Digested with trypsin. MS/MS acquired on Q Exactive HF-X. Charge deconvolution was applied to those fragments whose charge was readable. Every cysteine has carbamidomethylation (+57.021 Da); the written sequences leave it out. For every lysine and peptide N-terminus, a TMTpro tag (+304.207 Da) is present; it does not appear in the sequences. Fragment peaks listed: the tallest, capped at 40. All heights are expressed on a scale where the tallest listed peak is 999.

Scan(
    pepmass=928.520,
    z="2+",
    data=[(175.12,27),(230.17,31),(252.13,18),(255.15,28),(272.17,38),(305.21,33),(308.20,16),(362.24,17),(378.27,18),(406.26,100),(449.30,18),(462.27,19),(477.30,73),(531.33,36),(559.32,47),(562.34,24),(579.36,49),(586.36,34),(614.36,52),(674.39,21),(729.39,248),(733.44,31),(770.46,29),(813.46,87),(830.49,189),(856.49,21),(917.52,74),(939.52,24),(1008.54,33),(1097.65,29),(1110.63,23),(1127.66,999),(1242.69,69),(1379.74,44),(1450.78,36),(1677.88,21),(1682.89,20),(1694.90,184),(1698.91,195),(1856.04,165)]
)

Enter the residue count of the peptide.
15 residues in total.

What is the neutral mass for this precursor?
It comes to 1855.025 Da, via (m/z − 1.00728) × 2.

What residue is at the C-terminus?
Arginine (R).

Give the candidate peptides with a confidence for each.
TAHDPISPPGPPIPR
Probability correct: 99%

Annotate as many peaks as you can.
y11+ (1127.66); b4+ (729.39); y8+ (830.49); prec+ (1856.04); b1+ (406.26); y8-NH3+ (813.46); y9+ (917.52); b2+ (477.30); y12+ (1242.69); b3+ (614.36); y5+ (579.36); internal PPGPPI (559.32); y13+ (1379.74); y2+ (272.17); y14+ (1450.78); a3+ (586.36); b7-H2O+ (1008.54); whole tag (305.21); y7+ (733.44); y2-NH3+ (255.15); y1+ (175.12); y5-NH3+ (562.34); b6+ (939.52); y11-NH3+ (1110.63); internal PGPPI (462.27); a2+ (449.30); internal PPG (252.13); a1+ (378.27); internal PPI (308.20)

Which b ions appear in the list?
b1, b2, b3, b4 and b6.

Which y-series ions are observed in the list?
y1, y2, y5, y7, y8, y9, y11, y12, y13 and y14.